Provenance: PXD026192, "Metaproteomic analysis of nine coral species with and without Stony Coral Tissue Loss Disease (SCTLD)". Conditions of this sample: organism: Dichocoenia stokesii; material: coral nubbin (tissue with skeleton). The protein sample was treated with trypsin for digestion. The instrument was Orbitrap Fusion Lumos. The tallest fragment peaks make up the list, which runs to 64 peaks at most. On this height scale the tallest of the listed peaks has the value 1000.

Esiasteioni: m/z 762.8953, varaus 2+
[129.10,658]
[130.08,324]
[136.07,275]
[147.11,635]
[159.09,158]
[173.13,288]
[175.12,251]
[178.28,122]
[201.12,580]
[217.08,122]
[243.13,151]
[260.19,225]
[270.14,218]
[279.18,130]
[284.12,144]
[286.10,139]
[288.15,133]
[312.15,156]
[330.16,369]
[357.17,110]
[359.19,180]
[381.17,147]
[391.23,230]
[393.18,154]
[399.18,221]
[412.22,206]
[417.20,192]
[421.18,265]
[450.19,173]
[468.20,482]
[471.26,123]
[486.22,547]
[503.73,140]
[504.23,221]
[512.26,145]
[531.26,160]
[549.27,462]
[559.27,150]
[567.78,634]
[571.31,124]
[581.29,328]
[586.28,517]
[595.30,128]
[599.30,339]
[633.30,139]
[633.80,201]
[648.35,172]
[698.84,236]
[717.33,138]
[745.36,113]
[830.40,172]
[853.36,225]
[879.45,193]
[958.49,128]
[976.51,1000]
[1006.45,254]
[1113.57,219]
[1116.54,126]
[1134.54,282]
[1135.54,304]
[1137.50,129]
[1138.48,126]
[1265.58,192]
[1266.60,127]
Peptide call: KPADHPPYLDMIK
Conf.: near certain, 99%
Modified residues: none | Mass error: -3.0 ppm | Order taken from the database: P2-D4, P7-D10
Labelled peaks:
[129.10,658] <y1-H2O>
[130.08,324] <y1-NH3>
[136.07,275] <imm(Y)>
[147.11,635] <y1>
[159.09,158] <unknown>
[173.13,288] <unknown>
[175.12,251] <unknown>
[178.28,122] <unknown>
[201.12,580] <unknown>
[217.08,122] <unknown>
[243.13,151] <unknown>
[260.19,225] <y2>
[270.14,218] <unknown>
[279.18,130] <b3-H2O>
[284.12,144] <internal PAD>
[286.10,139] <unknown>
[288.15,133] <unknown>
[312.15,156] <unknown>
[330.16,369] <unknown>
[357.17,110] <unknown>
[359.19,180] <unknown>
[381.17,147] <unknown>
[391.23,230] <y3>
[393.18,154] <unknown>
[399.18,221] <unknown>
[412.22,206] <b4>
[417.20,192] <unknown>
[421.18,265] <internal PADH>
[450.19,173] <unknown>
[468.20,482] <unknown>
[471.26,123] <internal PPYL>
[486.22,547] <unknown>
[503.73,140] <unknown>
[504.23,221] <unknown>
[512.26,145] <unknown>
[531.26,160] <b5-H2O>
[549.27,462] <b5>
[559.27,150] <b10-NH3++>
[567.78,634] <b10++>
[571.31,124] <unknown>
[581.29,328] <unknown>
[586.28,517] <internal PPYLD>
[595.30,128] <unknown>
[599.30,339] <unknown>
[633.30,139] <b11++>
[633.80,201] <b11++ M+1>
[648.35,172] <unknown>
[698.84,236] <y12++>
[717.33,138] <unknown>
[745.36,113] <unknown>
[830.40,172] <unknown>
[853.36,225] <unknown>
[879.45,193] <y7>
[958.49,128] <unknown>
[976.51,1000] <y8>
[1006.45,254] <unknown>
[1113.57,219] <y9>
[1116.54,126] <b10-H2O>
[1134.54,282] <b10>
[1135.54,304] <b10 M+1>
[1137.50,129] <unknown>
[1138.48,126] <unknown>
[1265.58,192] <b11>
[1266.60,127] <unknown>